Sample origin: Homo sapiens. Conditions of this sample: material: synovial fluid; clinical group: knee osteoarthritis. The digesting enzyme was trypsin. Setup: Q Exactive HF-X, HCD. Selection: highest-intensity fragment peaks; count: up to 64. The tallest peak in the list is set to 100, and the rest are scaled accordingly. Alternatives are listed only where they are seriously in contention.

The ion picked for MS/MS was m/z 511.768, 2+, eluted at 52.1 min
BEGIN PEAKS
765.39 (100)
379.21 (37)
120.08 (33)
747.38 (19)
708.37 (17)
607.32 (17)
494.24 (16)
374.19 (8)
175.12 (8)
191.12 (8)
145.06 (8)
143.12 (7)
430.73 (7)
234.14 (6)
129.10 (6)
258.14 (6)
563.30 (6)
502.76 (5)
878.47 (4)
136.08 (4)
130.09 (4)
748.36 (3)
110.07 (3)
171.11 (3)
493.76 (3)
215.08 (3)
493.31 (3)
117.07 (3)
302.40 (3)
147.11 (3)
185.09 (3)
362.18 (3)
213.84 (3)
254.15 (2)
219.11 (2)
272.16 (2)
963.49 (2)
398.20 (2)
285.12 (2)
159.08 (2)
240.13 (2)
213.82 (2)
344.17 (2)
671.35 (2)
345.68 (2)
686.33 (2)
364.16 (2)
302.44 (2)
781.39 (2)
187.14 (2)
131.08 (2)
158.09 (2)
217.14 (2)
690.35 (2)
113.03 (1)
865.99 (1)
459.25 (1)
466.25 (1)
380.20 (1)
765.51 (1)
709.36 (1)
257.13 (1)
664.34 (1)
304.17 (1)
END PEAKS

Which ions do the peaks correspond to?
* 175.12 = y1
* 379.21 = y3
* 494.24 = y4
* 607.32 = y5
* 304.17 = y5(2+)
* 708.37 = y6
* 765.39 = y7
* 878.47 = y8
* 145.06 = b2
* 258.14 = b3
* 158.09 = y1-NH3
* 362.18 = y3-NH3
* 690.35 = y6-H2O
* 345.68 = y6-H2O(2+)
* 747.38 = y7-H2O
* 748.36 = y7-NH3
* 374.19 = y7-H2O(2+)
* 430.73 = y8-H2O(2+)
* 459.25 = y9-H2O(2+)
* 240.13 = b3-H2O
* 398.20 = b5-H2O
* 117.07 = a2
* 502.76 = parent-H2O(2+)
* 131.08 = int. GT-CO
* 143.12 = int. GI-CO
* 159.08 = int. GT
* 171.11 = int. GI
* 254.15 = int. IGT-H2O
* 272.16 = int. IGT
* 120.08 = imm. F

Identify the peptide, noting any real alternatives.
{"SGIGTLDGFR": "99%"}